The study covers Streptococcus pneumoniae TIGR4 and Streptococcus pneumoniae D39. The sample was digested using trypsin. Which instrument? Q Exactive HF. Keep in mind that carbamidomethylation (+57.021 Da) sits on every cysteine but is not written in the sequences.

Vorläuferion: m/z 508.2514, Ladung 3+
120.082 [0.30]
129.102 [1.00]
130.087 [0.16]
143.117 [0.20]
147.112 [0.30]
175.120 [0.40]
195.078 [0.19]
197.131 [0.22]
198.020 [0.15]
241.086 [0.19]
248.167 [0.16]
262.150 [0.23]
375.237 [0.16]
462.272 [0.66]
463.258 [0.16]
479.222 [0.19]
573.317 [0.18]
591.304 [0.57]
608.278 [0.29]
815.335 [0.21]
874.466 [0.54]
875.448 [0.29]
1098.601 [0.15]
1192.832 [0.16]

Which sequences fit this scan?
EEDFKPSVESLSR
Confidence: 99%
Lower-ranked matches: nothing close

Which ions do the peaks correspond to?
- 120.08: imm. F
- 175.12: y1
- 241.09: b2-H2O
- 262.15: y2
- 375.24: y3
- 462.27: y4
- 591.30: y5
- 874.47: y8

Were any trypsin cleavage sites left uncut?
No site was missed.

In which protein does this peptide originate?
Glycine--tRNA ligase beta subunit (glyS, Q04JM8, Streptococcus pneumoniae), residues 569 to 581.

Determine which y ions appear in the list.
y1, y2, y3, y4, y5 and y8.

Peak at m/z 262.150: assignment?
m/z 262.150 is due to y2, that is, the last 2 residues (SR), charge 1+.